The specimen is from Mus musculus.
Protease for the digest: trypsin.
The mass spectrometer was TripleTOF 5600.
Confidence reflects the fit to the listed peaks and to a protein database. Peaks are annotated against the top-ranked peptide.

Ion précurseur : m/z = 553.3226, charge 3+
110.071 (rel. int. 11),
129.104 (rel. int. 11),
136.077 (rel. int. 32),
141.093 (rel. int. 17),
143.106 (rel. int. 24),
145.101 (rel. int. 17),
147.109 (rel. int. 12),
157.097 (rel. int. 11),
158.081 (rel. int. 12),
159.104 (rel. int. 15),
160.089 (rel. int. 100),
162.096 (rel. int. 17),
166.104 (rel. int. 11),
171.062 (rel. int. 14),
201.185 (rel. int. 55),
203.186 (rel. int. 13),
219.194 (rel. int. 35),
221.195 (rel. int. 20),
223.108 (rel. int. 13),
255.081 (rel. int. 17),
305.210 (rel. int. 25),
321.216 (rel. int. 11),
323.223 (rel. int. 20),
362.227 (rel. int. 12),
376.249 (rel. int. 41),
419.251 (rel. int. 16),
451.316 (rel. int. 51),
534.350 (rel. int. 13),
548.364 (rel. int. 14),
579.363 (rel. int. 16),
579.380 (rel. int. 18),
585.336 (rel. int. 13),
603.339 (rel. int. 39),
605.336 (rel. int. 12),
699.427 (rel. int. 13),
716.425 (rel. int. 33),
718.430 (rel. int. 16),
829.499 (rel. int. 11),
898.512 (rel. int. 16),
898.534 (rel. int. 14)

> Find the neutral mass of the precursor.
It comes to 1656.946 Da, via (m/z − 1.00728) × 3.

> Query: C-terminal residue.
The residue is lysine (K).

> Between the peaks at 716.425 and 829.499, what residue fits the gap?
Observed difference: 113.074. Matching residue: leucine or isoleucine (L/I). Residue mass: 113.084.

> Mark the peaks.
451.316: y1 +K[iTRAQ8plex], 579.380: y3 +AG, 362.227: b1 +[iTRAQ8plex]-G, 603.339: b4 +PSG, 716.425: b5 +L, 829.499: b6 +L, 585.336: b4-H2O, 898.534: b7-H2O, 136.077: Imm-Y, 305.210: cleaved tag

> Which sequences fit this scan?
1) [iTRAQ8plex]-GPSGLLSYAGK[iTRAQ8plex], probability 0.99

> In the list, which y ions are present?
y1 and y3.

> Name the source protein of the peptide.
NADH-cytochrome b5 reductase 1 (Cyb5r1, Q9DB73), residues 148 to 158.